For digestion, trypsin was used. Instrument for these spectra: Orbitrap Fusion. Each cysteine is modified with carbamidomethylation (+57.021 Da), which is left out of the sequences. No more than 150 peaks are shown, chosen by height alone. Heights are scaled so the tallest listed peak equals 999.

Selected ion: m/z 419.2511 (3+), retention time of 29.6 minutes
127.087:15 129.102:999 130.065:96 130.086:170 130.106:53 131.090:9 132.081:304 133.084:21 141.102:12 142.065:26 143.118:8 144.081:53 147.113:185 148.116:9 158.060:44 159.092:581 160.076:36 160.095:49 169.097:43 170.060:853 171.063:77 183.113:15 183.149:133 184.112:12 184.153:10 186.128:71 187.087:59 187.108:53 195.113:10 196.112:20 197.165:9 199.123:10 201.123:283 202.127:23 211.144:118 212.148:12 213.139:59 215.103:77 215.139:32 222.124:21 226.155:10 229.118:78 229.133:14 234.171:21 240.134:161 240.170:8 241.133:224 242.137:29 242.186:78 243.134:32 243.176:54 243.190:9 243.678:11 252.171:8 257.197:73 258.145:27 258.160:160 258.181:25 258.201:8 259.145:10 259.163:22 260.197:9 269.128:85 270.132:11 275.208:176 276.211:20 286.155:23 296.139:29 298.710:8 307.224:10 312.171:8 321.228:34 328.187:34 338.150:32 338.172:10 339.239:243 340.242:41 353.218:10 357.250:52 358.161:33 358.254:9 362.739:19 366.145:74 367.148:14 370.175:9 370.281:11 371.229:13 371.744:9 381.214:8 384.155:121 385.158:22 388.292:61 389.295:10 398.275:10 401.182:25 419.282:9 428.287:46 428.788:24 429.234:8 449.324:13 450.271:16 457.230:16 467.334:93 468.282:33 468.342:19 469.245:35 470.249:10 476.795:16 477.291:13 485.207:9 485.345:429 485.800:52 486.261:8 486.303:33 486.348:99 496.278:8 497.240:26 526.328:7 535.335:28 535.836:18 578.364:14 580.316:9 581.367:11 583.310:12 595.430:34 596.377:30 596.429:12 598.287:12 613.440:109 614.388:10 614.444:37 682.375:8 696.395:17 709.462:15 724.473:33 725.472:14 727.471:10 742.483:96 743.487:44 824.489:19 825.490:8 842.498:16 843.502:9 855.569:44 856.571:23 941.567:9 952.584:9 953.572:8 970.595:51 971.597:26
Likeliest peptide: WVDLEKPLKK
Confidence in the match: near certain
Also possible: -
Formula: C60H98N14O15; Monoisotopic mass: 1254.7336 Da; Explained intensity: 50%; Backbone bonds with an ion: 9 of 9; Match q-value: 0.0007; Protein match: Tyrosine-protein phosphatase non-receptor type 21 (PTPN21, Q16825); Location: 77-86; Protein's organism: Homo sapiens; Measured neutral mass: 1254.731 Da; Stretches of unproven order: none
Peak assignments:
129.102  y1-H2O
130.086  y1-NH3
130.106  y1-H2O 13C
131.090  y1-NH3 13C
147.113  y1
148.116  y1 13C
159.092  imm W
160.095  imm W 13C
243.176  y4(2+)
243.678  y4(2+) 13C
257.197  y2-H2O
258.160  a2
258.181  y2-NH3
275.208  y2
276.211  y2 13C
286.155  b2
298.710  y5-NH3(2+)
307.224  y5(2+)
328.187  internal-VDL
339.239  internal-KPL
340.242  internal-KPL 13C
353.218  internal-LEK-H2O
358.161  internal-DLE
362.739  y6-H2O(2+)
370.281  y3-H2O
371.229  internal-LEK
371.744  y6(2+)
388.292  y3
389.295  y3 13C
401.182  b3
428.287  y7(2+)
428.788  y7(2+) 13C
457.230  internal-VDLE
467.334  y4-H2O
468.282  internal-LEKP
468.342  y4-H2O 13C
476.795  y8-H2O(2+)
485.345  y4
485.800  y8(2+)
486.303  y8(2+) 13C
526.328  y9-H2O(2+)
535.335  y9(2+)
535.836  y9(2+) 13C
613.440  y5
614.444  y5 13C
724.473  y6-H2O
725.472  y6-H2O 13C
742.483  y6
743.487  y6 13C
855.569  y7
856.571  y7 13C
952.584  y8-H2O
953.572  y8-NH3
970.595  y8
971.597  y8 13C